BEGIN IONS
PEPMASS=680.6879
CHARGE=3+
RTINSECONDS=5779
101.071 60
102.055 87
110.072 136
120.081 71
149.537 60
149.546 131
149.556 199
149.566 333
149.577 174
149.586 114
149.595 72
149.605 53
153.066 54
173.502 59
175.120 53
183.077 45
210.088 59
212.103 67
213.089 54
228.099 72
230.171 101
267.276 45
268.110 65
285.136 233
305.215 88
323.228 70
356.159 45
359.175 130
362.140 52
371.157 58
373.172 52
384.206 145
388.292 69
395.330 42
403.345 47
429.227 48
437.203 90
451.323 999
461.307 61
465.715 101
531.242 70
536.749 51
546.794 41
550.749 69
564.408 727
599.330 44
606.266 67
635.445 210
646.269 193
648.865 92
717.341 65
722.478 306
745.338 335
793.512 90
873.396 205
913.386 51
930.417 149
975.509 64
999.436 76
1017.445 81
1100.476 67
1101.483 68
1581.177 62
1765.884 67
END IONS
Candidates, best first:
1. FHVM[+15.9949]DVQGSTEASAIK[+304.2071]	almost certain
Error: +4.9 ppm
Share of listed intensity explained: 62%
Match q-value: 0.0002
Organism: Mus musculus
Precursor neutral mass: 2039.042 Da
Stretches of unproven order: F1-H2, T10-E11
Ions assigned: imm Q = 101.071; imm E = 102.055; imm H = 110.072; imm F = 120.081; b2 = 285.136; intact tag = 305.215; internal-VM[+15.9949]D = 362.140; b6++ = 373.172; b3 = 384.206; b7++ = 437.203; y1 = 451.323; b8++ = 465.715; b4 = 531.242; b10-H2O++ = 550.749; y2 = 564.408; y3 = 635.445; b5 = 646.269; a6 = 717.341; y4 = 722.478; b6 = 745.338; y5 = 793.512; b7 = 873.396; b8-NH3 = 913.386; b8 = 930.417; b9-H2O = 999.436; b9 = 1017.445; b10-NH3 = 1101.483

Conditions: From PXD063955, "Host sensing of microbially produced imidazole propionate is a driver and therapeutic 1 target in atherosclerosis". Material from Mus musculus was analysed. The study tests whether the microbial metabolite imidazole propionate (ImP) drives atherosclerosis through the imidazoline-1 receptor in myeloid cells. Mouse bone marrow-derived macrophages and embryonic fibroblasts were treated in vitro with or without ImP (10 µM), with or without the receptor antagonist AGN192403, for 3 h, then analysed by proteomics and phosphoproteomics. Protease for the digest: trypsin. Instrument: Orbitrap Fusion, HCD.